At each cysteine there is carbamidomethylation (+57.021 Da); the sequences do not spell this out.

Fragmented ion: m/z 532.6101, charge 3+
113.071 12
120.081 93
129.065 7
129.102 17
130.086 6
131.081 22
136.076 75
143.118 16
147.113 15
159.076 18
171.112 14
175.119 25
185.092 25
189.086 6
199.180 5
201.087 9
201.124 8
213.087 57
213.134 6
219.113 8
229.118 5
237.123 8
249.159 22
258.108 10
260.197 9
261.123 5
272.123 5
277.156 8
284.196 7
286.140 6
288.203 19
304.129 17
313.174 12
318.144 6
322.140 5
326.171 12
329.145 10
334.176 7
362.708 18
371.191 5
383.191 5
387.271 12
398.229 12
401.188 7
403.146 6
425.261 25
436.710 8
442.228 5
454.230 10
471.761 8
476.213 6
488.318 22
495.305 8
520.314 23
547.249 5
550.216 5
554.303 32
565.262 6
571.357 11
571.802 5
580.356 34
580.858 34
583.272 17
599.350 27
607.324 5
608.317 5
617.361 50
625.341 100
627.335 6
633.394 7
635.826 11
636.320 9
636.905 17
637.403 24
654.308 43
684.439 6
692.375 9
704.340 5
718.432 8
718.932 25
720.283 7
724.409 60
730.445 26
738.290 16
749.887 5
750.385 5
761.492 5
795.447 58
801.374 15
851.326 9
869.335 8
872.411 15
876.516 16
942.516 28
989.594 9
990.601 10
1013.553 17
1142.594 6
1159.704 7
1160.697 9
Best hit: PDLGAEAFAVAEHLR
Estimated confidence: almost certain, 99%
Not ruled out: none in contention
Mods: none | Molecular formula: C71H110N20O22 | Calculated mass: 1594.8104 Da | Mass error: -1.2 ppm | Explained intensity: 53% | Termini: one end was not made by the enzyme
What each peak is: 120.081 is imm. F, 129.065 is int(GA), 143.118 is int(LG-CO), 171.112 is int(LG), 175.119 is y1, 185.092 is a2, 201.087 is int(AE), 201.124 is int(DL-CO), 213.087 is b2, 213.134 is y3^2, 219.113 is int(AF), 229.118 is int(DL), 258.108 is int(GAE), 272.123 is int(AEA), 286.140 is int(DLG), 288.203 is y2, 313.174 is y5^2, 326.171 is b3, 329.145 is int(GAEA), 362.708 is y6^2, 371.191 is int(LGAE), 383.191 is b4, 398.229 is y7^2, 425.261 is y3, 454.230 is b5, 471.761 is y8^2, 554.303 is y4, 565.262 is b6-H2O, 571.802 is y10^2, 583.272 is b6, 607.324 is y11^2, 608.317 is y5-NH3, 625.341 is y5, 635.826 is y12^2, 654.308 is b7, 692.375 is y13^2, 724.409 is y6, 749.887 is y14^2, 750.385 is y14^2 isotope, 795.447 is y7, 801.374 is b8, 872.411 is b9, 942.516 is y8, 1013.553 is y9, 1142.594 is y10

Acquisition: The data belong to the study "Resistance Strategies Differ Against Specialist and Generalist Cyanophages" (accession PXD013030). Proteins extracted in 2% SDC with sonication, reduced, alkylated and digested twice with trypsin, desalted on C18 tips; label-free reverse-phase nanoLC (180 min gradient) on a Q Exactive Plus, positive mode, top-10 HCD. Sample details: organism: Synechococcus; treatment: uninfected. The digesting enzyme was trypsin. Fragmentation technique: HCD.